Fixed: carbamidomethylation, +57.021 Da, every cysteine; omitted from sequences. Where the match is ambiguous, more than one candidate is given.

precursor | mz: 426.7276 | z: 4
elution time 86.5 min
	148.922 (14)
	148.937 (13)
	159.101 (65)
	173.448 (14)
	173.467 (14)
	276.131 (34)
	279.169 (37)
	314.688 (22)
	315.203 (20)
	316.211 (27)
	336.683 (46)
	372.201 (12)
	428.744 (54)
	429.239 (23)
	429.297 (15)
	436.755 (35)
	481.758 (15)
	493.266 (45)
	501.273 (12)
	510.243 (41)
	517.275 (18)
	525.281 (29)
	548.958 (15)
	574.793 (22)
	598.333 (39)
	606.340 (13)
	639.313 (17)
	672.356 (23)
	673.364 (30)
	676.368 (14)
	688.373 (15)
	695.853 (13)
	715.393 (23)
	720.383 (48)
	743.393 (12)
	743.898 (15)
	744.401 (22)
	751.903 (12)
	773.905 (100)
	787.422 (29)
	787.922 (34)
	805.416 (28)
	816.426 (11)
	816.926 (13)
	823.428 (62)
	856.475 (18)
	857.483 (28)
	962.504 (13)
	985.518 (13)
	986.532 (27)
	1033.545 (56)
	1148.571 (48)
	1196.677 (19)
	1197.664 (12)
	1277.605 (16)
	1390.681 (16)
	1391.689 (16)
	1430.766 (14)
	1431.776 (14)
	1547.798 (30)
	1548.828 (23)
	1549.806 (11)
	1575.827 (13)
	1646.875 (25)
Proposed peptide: GGSGHPLPELADELRR
Confidence in the match: 99%
Runners-up: none found
Modifications: none
Formula: C72H118N24O24
Precursor mass error: +3.6 ppm
Matched intensity: 72%
Backbone bonds with an ion: 12 of 15
Source protein: Semaphorin-4C (Sema4c, Q64151)
Residues: 801-816
Measured neutral mass: 1702.881 Da
Order not shown by the fragments: H5-P6, L7-P8
Peak labels: z1+ = 159.101, c4+ = 276.131, z4++ = 279.169, z2+ = 315.203, z2+H+ = 316.211, z5++ = 336.683, z6++ = 372.201, z7++ = 428.744, z3+H+ = 429.297, c10++ = 481.758, z8++ = 493.266, c6+ = 510.243, c11++ = 517.275, z14+++ = 525.281, c12++ = 574.793, z10++ = 598.333, c13++ = 639.313, z5+ = 672.356, z5+H+ = 673.364, y5+ = 688.373, c14++ = 695.853, z12++ = 715.393, c8+ = 720.383, z6+ = 743.393, z13++ = 743.898, z6+H+ = 744.401, c15++ = 773.905, z14++ = 787.422, z14++ 13C = 787.922, z7+ = 856.475, z7+H+ = 857.483, c10+ = 962.504, z8+ = 985.518, z8+H+ = 986.532, c11+ = 1033.545, c12+ = 1148.571, c13+ = 1277.605, c14+ = 1390.681, c14+ 13C = 1391.689, y15+ = 1646.875

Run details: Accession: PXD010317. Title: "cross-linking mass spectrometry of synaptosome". The biological source of the sample is Mus musculus. Recorded for this sample: run type: fraction series; strain: C57BL/6; material: cerebellum; extract: synaptosome fraction; treatment: DSSO cross-linking; fraction: SCX fraction 19. Proteins were subjected to digestion with trypsin. How were the spectra acquired? On LTQ Orbitrap Elite, using ETD.